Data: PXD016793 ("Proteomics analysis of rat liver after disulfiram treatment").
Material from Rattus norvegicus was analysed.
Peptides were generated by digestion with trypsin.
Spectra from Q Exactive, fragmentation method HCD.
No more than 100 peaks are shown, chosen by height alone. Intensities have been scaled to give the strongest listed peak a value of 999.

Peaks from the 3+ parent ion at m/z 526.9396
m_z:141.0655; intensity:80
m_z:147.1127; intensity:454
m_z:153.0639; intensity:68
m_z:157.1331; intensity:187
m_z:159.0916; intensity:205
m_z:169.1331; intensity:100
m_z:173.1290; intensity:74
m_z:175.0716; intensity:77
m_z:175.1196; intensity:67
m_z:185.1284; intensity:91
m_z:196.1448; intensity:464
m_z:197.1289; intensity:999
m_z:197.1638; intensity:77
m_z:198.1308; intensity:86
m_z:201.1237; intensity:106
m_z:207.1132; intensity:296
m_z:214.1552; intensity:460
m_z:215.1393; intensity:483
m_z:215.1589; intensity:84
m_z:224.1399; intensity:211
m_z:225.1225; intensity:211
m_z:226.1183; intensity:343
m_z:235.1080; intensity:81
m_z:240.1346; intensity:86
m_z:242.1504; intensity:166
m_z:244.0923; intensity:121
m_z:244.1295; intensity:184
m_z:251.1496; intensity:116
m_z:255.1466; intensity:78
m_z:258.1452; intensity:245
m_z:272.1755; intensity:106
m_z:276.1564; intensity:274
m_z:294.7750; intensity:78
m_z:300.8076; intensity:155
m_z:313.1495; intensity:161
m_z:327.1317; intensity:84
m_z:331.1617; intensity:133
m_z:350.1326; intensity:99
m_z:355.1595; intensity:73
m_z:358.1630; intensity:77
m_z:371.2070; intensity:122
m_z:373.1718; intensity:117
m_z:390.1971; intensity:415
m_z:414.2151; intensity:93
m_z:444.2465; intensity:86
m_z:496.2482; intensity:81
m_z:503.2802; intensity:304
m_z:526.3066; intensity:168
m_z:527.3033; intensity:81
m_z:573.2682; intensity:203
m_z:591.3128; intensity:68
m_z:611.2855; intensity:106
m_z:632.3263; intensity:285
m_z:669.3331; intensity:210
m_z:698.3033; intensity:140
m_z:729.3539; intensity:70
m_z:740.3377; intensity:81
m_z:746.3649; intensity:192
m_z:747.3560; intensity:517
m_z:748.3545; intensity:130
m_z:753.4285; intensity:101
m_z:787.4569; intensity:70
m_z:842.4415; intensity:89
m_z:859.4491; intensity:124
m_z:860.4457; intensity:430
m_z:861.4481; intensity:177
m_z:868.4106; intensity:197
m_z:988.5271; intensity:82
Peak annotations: y1 (147.1127), y2 (276.1564), y3 (390.1971), y4 (503.2802), y5 (632.3263), y6 (747.3560), y7 (860.4457), y8 (988.5271), y11 2+ (669.3331), b2 (242.1504), y2-H2O (258.1452), y3-NH3 (373.1718), y6-H2O (729.3539), y7-H2O (842.4415), b2-H2O (224.1399), b2-NH3 (225.1225), b3-H2O (371.2070), b5-H2O (573.2682), a2 (214.1552), internal FS-CO (207.1132), internal FS (235.1080), internal NE (244.0923), internal DK (244.1295), internal SDK-H2O (313.1495), internal SDK (331.1617), internal FSD (350.1326), internal LN(+0.98)E (358.1630), internal SDKL (444.2465), a2 iso1 (215.1589), y6 iso1 (748.3545), y7 iso1 (861.4481)
Best match: QLFSDKLN(+0.98)EINEK (fairly high, 95%)
Mass error: +2.1 ppm | Bond coverage: 9 of 12 | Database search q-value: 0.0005 | Organism: Rattus norvegicus | Measured neutral mass: 1577.797 Da | Stretches of unproven order: Q1-L2, F3-D5